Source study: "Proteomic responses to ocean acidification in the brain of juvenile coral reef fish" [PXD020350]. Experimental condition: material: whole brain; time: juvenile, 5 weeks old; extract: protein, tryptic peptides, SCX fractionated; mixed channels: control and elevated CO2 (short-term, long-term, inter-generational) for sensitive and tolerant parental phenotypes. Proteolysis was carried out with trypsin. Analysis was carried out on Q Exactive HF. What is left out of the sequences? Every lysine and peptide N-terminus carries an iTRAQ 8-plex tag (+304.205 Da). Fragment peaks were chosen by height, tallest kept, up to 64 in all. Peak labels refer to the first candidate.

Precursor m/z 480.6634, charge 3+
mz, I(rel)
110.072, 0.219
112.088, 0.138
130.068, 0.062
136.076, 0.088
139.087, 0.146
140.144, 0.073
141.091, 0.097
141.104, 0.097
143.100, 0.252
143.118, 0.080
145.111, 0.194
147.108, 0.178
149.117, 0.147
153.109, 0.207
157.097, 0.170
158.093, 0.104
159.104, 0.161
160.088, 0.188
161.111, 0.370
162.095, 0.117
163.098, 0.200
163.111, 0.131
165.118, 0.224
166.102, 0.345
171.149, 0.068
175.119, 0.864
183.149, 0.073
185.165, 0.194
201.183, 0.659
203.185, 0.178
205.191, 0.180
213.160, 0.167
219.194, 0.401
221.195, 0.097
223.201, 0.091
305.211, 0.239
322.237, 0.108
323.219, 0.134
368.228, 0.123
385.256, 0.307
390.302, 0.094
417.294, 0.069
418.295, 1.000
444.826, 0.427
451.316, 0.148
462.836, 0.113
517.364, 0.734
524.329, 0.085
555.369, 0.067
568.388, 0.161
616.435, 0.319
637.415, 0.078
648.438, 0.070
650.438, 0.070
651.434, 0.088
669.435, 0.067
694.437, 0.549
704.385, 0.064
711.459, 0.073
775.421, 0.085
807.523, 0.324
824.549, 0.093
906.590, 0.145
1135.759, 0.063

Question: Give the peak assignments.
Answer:
ion	m/z
y1	175.119
y3	385.256
y6	711.459
y7	824.549
b1	418.295
b2	517.364
b3	616.435
y1-NH3	158.093
y3-NH3	368.228
y4-NH3	524.329
y5-NH3	637.415
y6-NH3	694.437
y7-NH3	807.523
y8-NH3	906.590
b8-NH3	1135.759
b8-NH3++	568.388
a1	390.302
immonium R-NH3	112.088
intact tag	305.211

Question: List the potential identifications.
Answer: LVVLGIRPIR (99%)

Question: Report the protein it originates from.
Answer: ATP-dependent helicase RENT1 (A0A3Q1FPW5), residues 667 to 676 (shared; other genes: 2).

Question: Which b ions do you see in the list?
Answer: b1, b2 and b3.

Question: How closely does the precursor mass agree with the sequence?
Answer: The calculated m/z equals 480.6624; accordingly, the error equals +2.0 ppm.

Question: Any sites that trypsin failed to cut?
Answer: It has none.